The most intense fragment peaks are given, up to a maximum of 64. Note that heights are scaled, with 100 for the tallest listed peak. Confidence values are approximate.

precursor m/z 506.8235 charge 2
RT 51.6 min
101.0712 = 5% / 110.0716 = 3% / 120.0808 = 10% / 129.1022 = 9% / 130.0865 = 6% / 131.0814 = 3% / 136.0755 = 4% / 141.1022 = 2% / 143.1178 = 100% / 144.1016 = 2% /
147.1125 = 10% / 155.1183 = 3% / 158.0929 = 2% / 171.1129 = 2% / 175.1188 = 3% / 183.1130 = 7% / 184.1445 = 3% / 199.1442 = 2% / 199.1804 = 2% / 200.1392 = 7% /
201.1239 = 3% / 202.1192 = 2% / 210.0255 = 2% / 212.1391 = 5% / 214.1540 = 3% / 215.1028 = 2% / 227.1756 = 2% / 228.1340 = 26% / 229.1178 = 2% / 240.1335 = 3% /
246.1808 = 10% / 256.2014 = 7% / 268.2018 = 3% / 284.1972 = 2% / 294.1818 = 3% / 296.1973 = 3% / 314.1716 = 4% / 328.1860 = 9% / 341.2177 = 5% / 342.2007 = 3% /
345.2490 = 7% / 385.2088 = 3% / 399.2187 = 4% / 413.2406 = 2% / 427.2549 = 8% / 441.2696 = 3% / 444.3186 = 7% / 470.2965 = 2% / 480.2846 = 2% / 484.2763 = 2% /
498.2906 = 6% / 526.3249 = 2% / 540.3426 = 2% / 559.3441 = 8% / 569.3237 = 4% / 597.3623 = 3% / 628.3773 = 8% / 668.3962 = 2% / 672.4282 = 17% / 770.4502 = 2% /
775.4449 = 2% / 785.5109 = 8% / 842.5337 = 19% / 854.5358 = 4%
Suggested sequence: [Carbamidomethyl]-LGILDVVVK, 85%; something unlisted, 15%
Formula: C47H85N11O13; Calculated monoisotopic mass: 1011.6328 Da; Explained intensity: 71%; Source protein: Peroxisomal bifunctional enzyme (Ehhadh, Q9DBM2); Location: 164-172; Protein's organism: Mus musculus; Order not fixed by the main ion series: none
Interpreted peaks:
y1-H2O: 129.1022
y1-NH3: 130.0865
a1: 143.1178
y1: 147.1125
b1: 171.1129
int(VV): 199.1442
int(IL-CO): 199.1804
a2: 200.1392
int(LD-CO): 201.1239
int(DV): 215.1028
int(IL): 227.1756
b2: 228.1340
int(LD): 229.1178
y2: 246.1808
int(GIL): 284.1972
int(DVV): 314.1716
int(LDV): 328.1860
b3: 341.2177
int(ILD): 342.2007
y3: 345.2490
int(DVVV): 413.2406
int(LDVV): 427.2549
int(ILDV): 441.2696
y4: 444.3186
y5: 559.3441
b5: 569.3237
b6: 668.3962
y6: 672.4282
y7: 785.5109
y8: 842.5337

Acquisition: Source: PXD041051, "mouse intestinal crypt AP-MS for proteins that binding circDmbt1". Sample from Mus musculus. Experimental condition: material: intestinal crypt protein extract; treatment: circDmbt1 RNA probe pull-down; extract: biotin RNA probe pull-down eluate. Enzyme: trypsin. Instrument: Q Exactive (fragmentation by HCD).